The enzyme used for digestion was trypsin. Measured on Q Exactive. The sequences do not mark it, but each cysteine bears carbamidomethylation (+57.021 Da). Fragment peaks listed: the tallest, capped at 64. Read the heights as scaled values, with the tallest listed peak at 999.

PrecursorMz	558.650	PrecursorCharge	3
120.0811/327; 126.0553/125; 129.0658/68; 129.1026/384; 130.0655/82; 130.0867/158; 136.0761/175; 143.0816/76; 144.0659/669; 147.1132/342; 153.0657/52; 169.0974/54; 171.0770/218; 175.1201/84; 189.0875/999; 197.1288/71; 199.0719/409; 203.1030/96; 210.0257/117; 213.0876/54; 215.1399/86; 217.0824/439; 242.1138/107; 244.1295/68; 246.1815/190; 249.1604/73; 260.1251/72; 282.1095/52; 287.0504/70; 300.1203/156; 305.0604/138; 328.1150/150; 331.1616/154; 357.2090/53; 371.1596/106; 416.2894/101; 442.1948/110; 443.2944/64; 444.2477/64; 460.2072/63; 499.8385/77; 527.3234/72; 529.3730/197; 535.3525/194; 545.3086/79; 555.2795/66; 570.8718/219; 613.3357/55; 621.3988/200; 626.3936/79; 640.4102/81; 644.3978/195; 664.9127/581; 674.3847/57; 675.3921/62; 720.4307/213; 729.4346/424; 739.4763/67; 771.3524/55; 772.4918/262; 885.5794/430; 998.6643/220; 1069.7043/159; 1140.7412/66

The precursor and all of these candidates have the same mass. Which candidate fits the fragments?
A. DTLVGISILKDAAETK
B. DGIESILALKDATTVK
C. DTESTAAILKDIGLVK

C: DTESTAAILKDIGLVK.

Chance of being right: 0.99
Fragment annotation:
y1-H2O: 129.10
y1-NH3: 130.09
internal AA: 143.08
y1: 147.11
a2: 189.09
b2-H2O: 199.07
b2: 217.08
internal STA-H2O: 242.11
internal KD: 244.13
y2: 246.18
internal STA: 260.13
b3-H2O: 328.12
internal STAA: 331.16
y4: 416.29
y8²⁺: 443.29
y9²⁺: 499.84
y5: 529.37
y10²⁺: 535.35
y11²⁺: 570.87
y12²⁺: 621.40
y6-H2O: 626.39
y6: 644.40
y13²⁺: 664.91
y14-H2O²⁺: 720.43
y14²⁺: 729.43
b8-H2O: 771.35
y7: 772.49
y8: 885.58
y9: 998.66
y10: 1069.70
y11: 1140.74